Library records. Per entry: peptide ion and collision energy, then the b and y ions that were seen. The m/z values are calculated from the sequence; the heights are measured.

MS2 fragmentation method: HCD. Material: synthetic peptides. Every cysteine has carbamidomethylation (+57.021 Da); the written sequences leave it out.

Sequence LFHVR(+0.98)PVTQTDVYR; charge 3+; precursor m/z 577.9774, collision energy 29
175.119 [8] <y1+>
261.160 [3] <b2+>
327.166 [4] <y5++>
327.690 [7] <b5++>
338.182 [16] <y2+>
376.216 [13] <b6++>
391.196 [1] <y6++>
398.219 [25] <b3+>
425.750 [12] <b7++>
437.251 [30] <y3+>
441.719 [5] <y7++>
476.274 [9] <b8++>
497.287 [22] <b4+>
539.780 [14] <y9++>
540.303 [5] <b9++>
552.278 [46] <y4+>
590.827 [2] <b10++>
653.325 [100] <y5+>
654.372 [27] <b5+>
736.386 [1] <y12++>
781.384 [59] <y6+>
850.493 [19] <b7+>
882.432 [89] <y7+>
951.541 [6] <b8+>
981.500 [3] <y8+>
1078.553 [4] <y9+>
1079.600 [4] <b9+>

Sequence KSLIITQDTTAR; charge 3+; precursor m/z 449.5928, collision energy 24
175.119 [8] <y1+>
224.629 [3] <y4++>
246.156 [4] <y2+>
282.143 [2] <y5++>
328.721 [12] <b6++>
329.218 [6] <b3+>
346.172 [2] <y6++>
347.204 [29] <y3+>
396.696 [18] <y7++>
442.302 [56] <b4+>
448.251 [44] <y4+>
509.780 [2] <y9++>
555.386 [70] <b5+>
563.278 [100] <y5+>
656.434 [17] <b6+>
691.337 [34] <y6+>
784.493 [3] <b7+>
792.385 [16] <y7+>
899.520 [7] <b8+>

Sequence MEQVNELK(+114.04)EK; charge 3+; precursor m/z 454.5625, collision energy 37
147.113 [17] <y1+>
261.090 [35] <b2+>
276.155 [26] <y2+>
389.149 [61] <b3+>
488.217 [13] <b4+>
518.293 [100] <y3+>
602.260 [3] <b5+>
631.377 [33] <y4+>
731.303 [7] <b6+>
760.420 [15] <y5+>
874.463 [12] <y6+>
973.531 [4] <y7+>

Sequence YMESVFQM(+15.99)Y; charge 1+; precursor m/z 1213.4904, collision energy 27
182.081 [3] <y1+>
295.111 [9] <b2+>
329.117 [72] <y2+>
424.154 [16] <b3+>
457.175 [58] <y3+>
511.186 [14] <b4+>
604.244 [100] <y4+>
610.254 [25] <b5+>
703.312 [16] <y5+>
757.323 [17] <b6+>
790.344 [16] <y6+>
885.381 [29] <b7+>
919.387 [9] <y7+>
1032.417 [21] <b8+>
1050.427 [4] <y8+>

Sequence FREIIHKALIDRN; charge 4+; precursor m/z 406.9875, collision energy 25
259.140 [7] <y4++>
289.162 [11] <y2+>
322.854 [7] <y8+++>
360.549 [5] <y9+++>
370.226 [11] <b9+++>
398.244 [2] <y10+++>
404.189 [100] <y3+>
407.920 [7] <b10+++>
415.248 [7] <y7++>
433.219 [14] <b3+>
462.774 [11] <b7++>
483.778 [50] <y8++>
498.293 [30] <b8++>
517.273 [25] <y4+>
540.320 [11] <y9++>
546.303 [32] <b4+>
554.835 [34] <b9++>
630.357 [2] <y5+>
659.388 [7] <b5+>
701.394 [7] <y6+>

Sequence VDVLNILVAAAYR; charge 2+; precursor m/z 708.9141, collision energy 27
175.119 [3] <y1+>
215.103 [13] <b2+>
314.171 [41] <b3+>
338.182 [5] <y2+>
382.227 [2] <y7++>
409.219 [9] <y3+>
427.255 [9] <b4+>
480.257 [17] <y4+>
541.298 [16] <b5+>
551.294 [37] <y5+>
650.362 [49] <y6+>
654.382 [19] <b6+>
763.446 [100] <y7+>
767.466 [7] <b7+>
866.535 [3] <b8+>
876.530 [29] <y8+>
937.572 [1] <b9+>
990.573 [58] <y9+>
1103.657 [21] <y10+>
1202.726 [3] <y11+>
1317.753 [2] <y12+>

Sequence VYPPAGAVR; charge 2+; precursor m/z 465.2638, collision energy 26
263.139 [6] <b2+>
285.672 [8] <y6++>
334.198 [100] <y7++>
473.283 [2] <y5+>
570.336 [12] <y6+>
667.389 [27] <y7+>

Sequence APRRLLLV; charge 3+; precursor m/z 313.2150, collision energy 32
118.086 [31] <y1+>
169.097 [1] <b2+>
241.153 [100] <b4++>
297.695 [64] <b5++>
325.198 [2] <b3+>
354.237 [63] <b6++>
410.779 [6] <b7++>
433.800 [2] <y7++>
481.299 [6] <b4+>
594.383 [6] <b5+>
707.468 [14] <b6+>

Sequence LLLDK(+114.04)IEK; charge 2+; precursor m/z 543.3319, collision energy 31
147.113 [16] <y1+>
227.175 [33] <b2+>
389.239 [4] <y3+>
430.248 [6] <y6++>
486.790 [8] <y7++>
631.377 [13] <y4+>
746.404 [26] <y5+>
859.488 [100] <y6+>
972.572 [22] <y7+>

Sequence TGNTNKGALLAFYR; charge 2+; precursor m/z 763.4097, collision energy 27
175.119 [13] <y1+>
273.119 [6] <b3+>
338.182 [5] <y2+>
374.167 [6] <b4+>
485.251 [16] <y3+>
488.210 [6] <b5+>
556.288 [24] <y4+>
576.830 [9] <y10++>
616.305 [28] <b6+>
627.354 [12] <y11++>
669.372 [21] <y5+>
673.326 [3] <b7+>
684.375 [21] <y12++>
712.886 [12] <y13++>
744.363 [4] <b8+>
782.456 [20] <y6+>
853.493 [20] <y7+>
857.448 [11] <b9+>
910.515 [100] <y8+>
970.532 [5] <b10+>
1038.609 [33] <y9+>
1041.569 [4] <b11+>
1152.652 [18] <y10+>
1188.637 [3] <b12+>
1351.700 [4] <b13+>

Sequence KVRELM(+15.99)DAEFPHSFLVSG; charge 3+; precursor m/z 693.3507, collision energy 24
163.071 [100] <y2+>
262.140 [12] <y3+>
444.734 [8] <b7++>
480.253 [13] <b8++>
544.774 [10] <b9++>
618.308 [11] <b10++>
735.364 [8] <b12++>
778.880 [7] <b13++>
852.414 [17] <b14++>
908.956 [75] <b15++>
958.490 [92] <b16++>
959.498 [61] <b8+>
990.504 [4] <y9+>
1119.547 [2] <y10+>

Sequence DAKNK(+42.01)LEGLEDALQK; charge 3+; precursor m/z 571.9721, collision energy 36
147.113 [14] <y1+>
187.071 [16] <b2+>
275.171 [28] <y2+>
300.161 [45] <b5++>
315.166 [9] <b3+>
356.703 [2] <b6++>
388.255 [24] <y3+>
408.727 [1] <y7++>
429.209 [25] <b4+>
449.735 [4] <b8++>
459.293 [35] <y4+>
506.277 [1] <b9++>
574.320 [43] <y5+>
599.315 [100] <b5+>
703.362 [72] <y6+>
712.399 [29] <b6+>
816.446 [12] <y7+>
841.441 [5] <b7+>
873.468 [54] <y8+>
898.463 [15] <b8+>
1002.510 [21] <y9+>
1115.594 [1] <y10+>

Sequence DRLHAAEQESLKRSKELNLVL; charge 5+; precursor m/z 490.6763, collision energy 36
132.102 [100] <y1+>
231.170 [12] <y2+>
261.643 [84] <b4++>
272.135 [7] <b2+>
297.161 [72] <b5++>
332.680 [44] <b6++>
385.219 [8] <b3+>
397.201 [34] <b7++>
461.230 [30] <b8++>
512.274 [21] <b13+++>
522.278 [58] <b4+>
525.752 [28] <b9++>
541.285 [24] <b14+++>
569.268 [10] <b10++>
583.983 [7] <b15+++>
593.315 [14] <b5+>
625.810 [3] <b11++>
626.998 [15] <b16+++>
664.353 [11] <b6+>
664.692 [32] <b17+++>
702.707 [47] <b18+++>
740.401 [20] <b19+++>
793.395 [12] <b7+>
875.471 [2] <b15++>
939.993 [3] <b16++>
1050.496 [2] <b9+>

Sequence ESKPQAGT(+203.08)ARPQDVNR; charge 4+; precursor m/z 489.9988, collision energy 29
175.119 [21] <y1+>
217.082 [8] <b2+>
295.495 [12] <y7+++>
345.177 [20] <b3+>
442.230 [4] <b4+>
442.738 [100] <y7++>
478.257 [44] <y8++>
537.259 [10] <b9++>
538.273 [4] <y13+++>
580.971 [4] <y14+++>
884.470 [4] <y7+>